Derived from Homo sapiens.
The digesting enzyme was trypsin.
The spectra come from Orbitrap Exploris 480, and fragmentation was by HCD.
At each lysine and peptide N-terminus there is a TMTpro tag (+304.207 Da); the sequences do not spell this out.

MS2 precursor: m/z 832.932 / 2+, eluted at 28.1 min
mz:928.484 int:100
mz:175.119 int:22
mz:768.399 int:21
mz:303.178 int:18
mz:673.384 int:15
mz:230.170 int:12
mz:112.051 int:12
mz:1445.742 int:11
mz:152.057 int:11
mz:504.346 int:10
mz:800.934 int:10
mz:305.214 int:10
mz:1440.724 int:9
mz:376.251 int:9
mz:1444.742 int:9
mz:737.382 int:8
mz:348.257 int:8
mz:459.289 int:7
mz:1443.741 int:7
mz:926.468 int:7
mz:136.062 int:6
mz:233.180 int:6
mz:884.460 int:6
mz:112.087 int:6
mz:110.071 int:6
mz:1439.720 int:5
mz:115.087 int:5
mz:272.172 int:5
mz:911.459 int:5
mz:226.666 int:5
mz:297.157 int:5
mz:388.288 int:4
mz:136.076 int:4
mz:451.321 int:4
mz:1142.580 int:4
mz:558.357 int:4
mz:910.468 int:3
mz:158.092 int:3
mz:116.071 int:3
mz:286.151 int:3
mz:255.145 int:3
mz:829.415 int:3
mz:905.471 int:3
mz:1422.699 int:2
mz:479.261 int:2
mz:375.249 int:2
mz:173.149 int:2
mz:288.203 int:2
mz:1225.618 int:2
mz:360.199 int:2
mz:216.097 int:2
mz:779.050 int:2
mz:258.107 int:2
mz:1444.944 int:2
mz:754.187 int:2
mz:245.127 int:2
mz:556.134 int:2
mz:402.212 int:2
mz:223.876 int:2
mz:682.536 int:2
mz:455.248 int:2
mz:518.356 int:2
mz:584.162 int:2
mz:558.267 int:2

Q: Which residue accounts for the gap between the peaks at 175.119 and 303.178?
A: Measured gap 128.059 versus residue mass 128.059: a match to glutamine (Q).

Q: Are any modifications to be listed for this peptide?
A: Yes (oxidation on M2).

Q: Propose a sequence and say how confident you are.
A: AM[Oxidation]VDPAQTVEQR
Confidence: 99%
Close rivals: none in contention

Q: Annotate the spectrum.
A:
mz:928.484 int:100 y8+
mz:175.119 int:22 y1+
mz:768.399 int:21 ?
mz:303.178 int:18 y2+
mz:673.384 int:15 b4-CH4SO+
mz:230.170 int:12 ?
mz:112.051 int:12 ?
mz:1445.742 int:11 ?
mz:152.057 int:11 ?
mz:504.346 int:10 ?
mz:800.934 int:10 p-CH4SO++
mz:305.214 int:10 cleaved tag
mz:1440.724 int:9 ?
mz:376.251 int:9 b1+
mz:1444.742 int:9 ?
mz:737.382 int:8 b4+
mz:348.257 int:8 a1+
mz:459.289 int:7 b2-CH4SO+
mz:1443.741 int:7 ?
mz:926.468 int:7 ?
mz:136.062 int:6 ?
mz:233.180 int:6 ?
mz:884.460 int:6 ?
mz:112.087 int:6 Imm-R-NH3
mz:110.071 int:6 ?
mz:1439.720 int:5 ?
mz:115.087 int:5 ?
mz:272.172 int:5 ?
mz:911.459 int:5 y8-NH3+
mz:226.666 int:5 ?
mz:297.157 int:5 internal PAQ
mz:388.288 int:4 ?
mz:136.076 int:4 ?
mz:451.321 int:4 ?
mz:1142.580 int:4 y10+
mz:558.357 int:4 b3-CH4SO+
mz:910.468 int:3 y8-H2O+
mz:158.092 int:3 y1-NH3+
mz:116.071 int:3 ?
mz:286.151 int:3 y2-NH3+
mz:255.145 int:3 ?
mz:829.415 int:3 ?
mz:905.471 int:3 b6+
mz:1422.699 int:2 ?
mz:479.261 int:2 ?
mz:375.249 int:2 ?
mz:173.149 int:2 ?
mz:288.203 int:2 ?
mz:1225.618 int:2 y11-CH4SO+
mz:360.199 int:2 ?
mz:216.097 int:2 ?
mz:779.050 int:2 ?
mz:258.107 int:2 internal EQ
mz:1444.944 int:2 ?
mz:754.187 int:2 ?
mz:245.127 int:2 ?
mz:556.134 int:2 ?
mz:402.212 int:2 ?
mz:223.876 int:2 ?
mz:682.536 int:2 ?
mz:455.248 int:2 ?
mz:518.356 int:2 ?
mz:584.162 int:2 ?
mz:558.267 int:2 ?

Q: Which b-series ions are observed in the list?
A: b1, b4 and b6.